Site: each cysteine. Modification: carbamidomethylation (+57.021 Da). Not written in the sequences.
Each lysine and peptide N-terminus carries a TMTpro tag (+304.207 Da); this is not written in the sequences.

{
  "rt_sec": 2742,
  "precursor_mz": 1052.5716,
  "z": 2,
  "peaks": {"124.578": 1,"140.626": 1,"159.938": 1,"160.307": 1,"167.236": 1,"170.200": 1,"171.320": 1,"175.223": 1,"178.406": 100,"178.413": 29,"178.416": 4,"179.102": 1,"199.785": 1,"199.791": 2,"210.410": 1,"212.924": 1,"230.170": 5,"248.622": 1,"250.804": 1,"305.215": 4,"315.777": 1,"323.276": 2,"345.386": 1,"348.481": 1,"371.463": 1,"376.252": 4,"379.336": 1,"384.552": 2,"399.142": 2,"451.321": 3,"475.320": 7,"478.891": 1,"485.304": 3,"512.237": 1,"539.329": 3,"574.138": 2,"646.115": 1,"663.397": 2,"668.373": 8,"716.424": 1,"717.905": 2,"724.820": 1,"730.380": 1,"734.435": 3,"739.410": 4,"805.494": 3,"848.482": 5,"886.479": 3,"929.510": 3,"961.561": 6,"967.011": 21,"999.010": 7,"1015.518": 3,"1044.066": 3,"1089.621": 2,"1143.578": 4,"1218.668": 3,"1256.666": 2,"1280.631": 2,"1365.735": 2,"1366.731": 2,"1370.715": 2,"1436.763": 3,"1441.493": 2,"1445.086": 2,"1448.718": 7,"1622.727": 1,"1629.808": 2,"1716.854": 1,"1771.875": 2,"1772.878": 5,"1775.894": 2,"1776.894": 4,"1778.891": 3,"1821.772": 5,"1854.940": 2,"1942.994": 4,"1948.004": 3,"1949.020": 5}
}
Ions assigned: 305.215 [intact tag] | 376.252 [b1] | 451.321 [y1] | 475.320 [b2] | 663.397 [b4] | 668.373 [y3] | 716.424 [b5-H2O] | 734.435 [b5] | 739.410 [y4] | 848.482 [b6] | 886.479 [y5] | 961.561 [b7] | 1015.518 [y6] | 1044.066 [prec-NH3++] | 1089.621 [b8] | 1143.578 [y7] | 1218.668 [b9] | 1256.666 [y8] | 1365.735 [b10] | 1366.731 [b10 isotope] | 1370.715 [y9] | 1436.763 [b11] | 1629.808 [y12]
First choice: AVTSANIQEFAGCK
Estimated probability: 0.99
Other contenders: none
Elemental formula: C79[13C]14H152N20[15N]4O28S
Matched intensity: 23%
Bond coverage: 11 of 13
Taxon: Homo sapiens
Neutral mass: 2103.129 Da
Order not fixed by the main ion series: T3-S4, G12-C13

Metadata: The sample was sourced from Homo sapiens. Digestion protease: trypsin. Instrument used: Orbitrap Fusion Lumos. Fragmentation used: HCD.